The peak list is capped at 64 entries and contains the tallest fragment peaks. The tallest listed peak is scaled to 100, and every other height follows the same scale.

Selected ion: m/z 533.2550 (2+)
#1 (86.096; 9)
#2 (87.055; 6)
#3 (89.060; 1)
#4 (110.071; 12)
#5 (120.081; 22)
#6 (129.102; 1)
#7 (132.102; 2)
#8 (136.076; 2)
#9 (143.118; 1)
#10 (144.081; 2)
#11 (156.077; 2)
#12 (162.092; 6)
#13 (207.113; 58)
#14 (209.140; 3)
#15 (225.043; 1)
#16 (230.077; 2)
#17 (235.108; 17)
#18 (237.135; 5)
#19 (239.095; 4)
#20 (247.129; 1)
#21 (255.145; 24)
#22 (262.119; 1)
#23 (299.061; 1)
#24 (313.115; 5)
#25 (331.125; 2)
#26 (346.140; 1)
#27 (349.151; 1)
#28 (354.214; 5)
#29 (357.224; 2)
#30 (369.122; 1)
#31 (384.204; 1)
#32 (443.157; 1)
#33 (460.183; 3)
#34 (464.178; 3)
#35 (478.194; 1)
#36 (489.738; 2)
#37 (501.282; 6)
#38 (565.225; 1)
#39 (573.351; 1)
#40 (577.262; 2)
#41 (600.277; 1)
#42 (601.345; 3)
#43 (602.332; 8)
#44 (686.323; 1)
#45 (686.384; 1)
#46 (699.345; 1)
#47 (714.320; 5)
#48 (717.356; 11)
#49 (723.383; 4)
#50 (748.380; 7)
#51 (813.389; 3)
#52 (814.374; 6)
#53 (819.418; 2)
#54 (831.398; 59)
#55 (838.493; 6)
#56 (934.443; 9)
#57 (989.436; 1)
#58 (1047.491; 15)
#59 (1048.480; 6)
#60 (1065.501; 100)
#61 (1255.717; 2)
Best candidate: SFNDTFVHV
Posterior probability: 0.99
Modified residues: none | Calculated monoisotopic mass: 1064.4927 Da | Intensity explained: 76% | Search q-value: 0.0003 | From protein: Small ribosomal subunit protein uS11 (RPS14, P62263) | Residues: 36-44 | Taxon: Homo sapiens
Ion assignments: y2 255.145, y3 354.214, y4 501.282, y5 602.332, y6 717.356, y7 831.398, y8++ 489.738, b2 235.108, b3 349.151, b4 464.178, b5 565.225, y2-H2O 237.135, y6-H2O 699.345, y7-H2O 813.389, y7-NH3 814.374, a2 207.113, precursor 1065.501, internal ND 230.077, internal FN 262.119, internal NDT-H2O 313.115, internal NDT 331.125, internal FVH 384.204, internal FNDT 478.194, N immonium 87.055, H immonium 110.071, F immonium 120.081

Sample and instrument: Derived from Homo sapiens. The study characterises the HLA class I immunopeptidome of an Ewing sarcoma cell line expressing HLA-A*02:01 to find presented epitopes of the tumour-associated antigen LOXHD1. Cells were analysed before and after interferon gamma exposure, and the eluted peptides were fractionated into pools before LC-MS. Conditions of this sample: run type: fraction series; strain: SK-N-MC expressing HLA-A*02:01; material: cells; health: Ewing sarcoma; treatment: untreated; extract: HLA class I peptides (bb7.2 immunoprecipitation); fraction: 3. Protease digestion: not performed. Measured on Orbitrap Fusion.